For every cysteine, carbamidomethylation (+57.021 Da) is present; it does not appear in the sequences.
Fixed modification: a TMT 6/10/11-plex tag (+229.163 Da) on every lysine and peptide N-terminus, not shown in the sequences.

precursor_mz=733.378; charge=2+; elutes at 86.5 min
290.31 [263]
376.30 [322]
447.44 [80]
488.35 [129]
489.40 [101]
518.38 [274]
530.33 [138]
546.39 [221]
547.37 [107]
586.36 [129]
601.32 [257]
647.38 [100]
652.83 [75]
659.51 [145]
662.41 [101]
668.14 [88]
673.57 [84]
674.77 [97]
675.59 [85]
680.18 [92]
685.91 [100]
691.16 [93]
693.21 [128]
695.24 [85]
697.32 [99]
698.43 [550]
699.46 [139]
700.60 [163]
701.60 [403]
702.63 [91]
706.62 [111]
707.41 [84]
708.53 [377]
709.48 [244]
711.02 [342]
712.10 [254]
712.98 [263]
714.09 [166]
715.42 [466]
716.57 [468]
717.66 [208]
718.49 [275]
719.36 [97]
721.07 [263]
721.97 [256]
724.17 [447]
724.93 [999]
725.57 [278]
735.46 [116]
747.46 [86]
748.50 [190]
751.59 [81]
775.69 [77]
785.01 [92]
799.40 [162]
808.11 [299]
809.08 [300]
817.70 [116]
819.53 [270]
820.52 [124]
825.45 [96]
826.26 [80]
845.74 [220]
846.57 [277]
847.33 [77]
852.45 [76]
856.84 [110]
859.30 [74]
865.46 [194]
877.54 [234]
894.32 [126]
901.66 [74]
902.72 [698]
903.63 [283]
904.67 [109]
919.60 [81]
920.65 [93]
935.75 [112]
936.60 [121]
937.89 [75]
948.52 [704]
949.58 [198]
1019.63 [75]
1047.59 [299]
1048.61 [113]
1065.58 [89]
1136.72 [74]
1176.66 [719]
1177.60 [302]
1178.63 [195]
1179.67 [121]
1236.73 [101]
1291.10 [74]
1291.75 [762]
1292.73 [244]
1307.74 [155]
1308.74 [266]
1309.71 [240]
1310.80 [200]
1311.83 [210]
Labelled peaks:
| m/z | ion |
|---|---|
| 290.31 | y2 +DR |
| 518.38 | y4 +VE |
| 647.38 | y5 +E |
| 718.49 | y6 +A |
| 865.46 | y7 +F |
| 1065.58 | y9 +SL |
| 1179.67 | y10 +N |
| 488.35 | b3 +GNS |
| 601.32 | b4 +L |
| 748.50 | b5 +F |
| 819.53 | b6 +A |
| 948.52 | b7 +E |
| 1047.59 | b8 +V |
| 1176.66 | b9 +E |
| 1291.75 | b10 +D |
| 1019.63 | a8 |
| 724.17 | precursor-H2O++ |
| 719.36 | y6 isotope |
| 820.52 | b6 isotope |
| 949.58 | b7 isotope |
| 1048.61 | b8 isotope |
| 1177.60 | b9 isotope |
| 1292.73 | b10 isotope |
Matches: {"GNSLFAEVEDR": "99%"}
Mods: only the fixed ones
Matched intensity: 30%
From protein: Protein Spindly (SPDL1, Q96EA4)
Location: 254-264
Order not shown by the fragments: none

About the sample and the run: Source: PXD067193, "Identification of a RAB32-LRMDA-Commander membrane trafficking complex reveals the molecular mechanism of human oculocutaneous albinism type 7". The biological source of the sample is Homo sapiens. Proteolysis was carried out with trypsin. Fragmentation by CID. MS2 resolution: low (0.5 m/z tolerance).